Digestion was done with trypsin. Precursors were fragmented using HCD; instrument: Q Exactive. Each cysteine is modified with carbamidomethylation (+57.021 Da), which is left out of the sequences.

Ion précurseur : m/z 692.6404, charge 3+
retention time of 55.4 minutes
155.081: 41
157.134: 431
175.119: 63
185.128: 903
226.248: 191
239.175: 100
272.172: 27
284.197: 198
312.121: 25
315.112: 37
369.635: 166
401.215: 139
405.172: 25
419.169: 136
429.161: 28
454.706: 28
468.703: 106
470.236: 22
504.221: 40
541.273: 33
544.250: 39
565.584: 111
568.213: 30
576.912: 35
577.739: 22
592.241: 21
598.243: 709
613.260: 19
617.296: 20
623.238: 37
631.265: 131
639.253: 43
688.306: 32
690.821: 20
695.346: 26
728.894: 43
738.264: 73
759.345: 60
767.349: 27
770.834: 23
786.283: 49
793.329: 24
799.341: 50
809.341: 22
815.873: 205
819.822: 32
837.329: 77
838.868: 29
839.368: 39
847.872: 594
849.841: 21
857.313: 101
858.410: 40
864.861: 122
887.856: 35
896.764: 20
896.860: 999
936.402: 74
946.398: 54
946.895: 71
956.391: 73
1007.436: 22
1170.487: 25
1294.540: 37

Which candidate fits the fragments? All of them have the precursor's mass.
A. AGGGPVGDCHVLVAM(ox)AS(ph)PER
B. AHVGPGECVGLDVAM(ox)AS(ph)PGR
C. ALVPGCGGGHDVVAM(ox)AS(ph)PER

C
Matched b and y ions by option: 10 for A, 1 for B and 13 for C.

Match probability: 99%
Identified fragments: internal-PG = 155.081, a2 = 157.134, y1 = 175.119, b2 = 185.128, b3 = 284.197, internal-PGC = 315.112, y3 = 401.215, y7 2+ = 429.161, y4-H3PO4 = 470.236, y5-H3PO4 = 541.273, y4 = 568.213, y17 3+ = 598.243, y18 3+ = 631.265, y5 = 639.253, y6-H3PO4 = 688.306, y14-H3PO4 2+ = 690.821, y7-H3PO4 = 759.345, y15-H3PO4 2+ = 770.834, y6 = 786.283, y7-CH4SO = 793.329, y16-H3PO4 2+ = 799.341, y15 2+ = 819.822, y17-H3PO4 2+ = 847.872, y8-H3PO4 = 858.410, y17-CH4SO 2+ = 864.861, y17-H2O 2+ = 887.856, y17 2+ = 896.860, y18 2+ = 946.398, y18 2+ isotope = 946.895, y8 = 956.391, y10 = 1170.487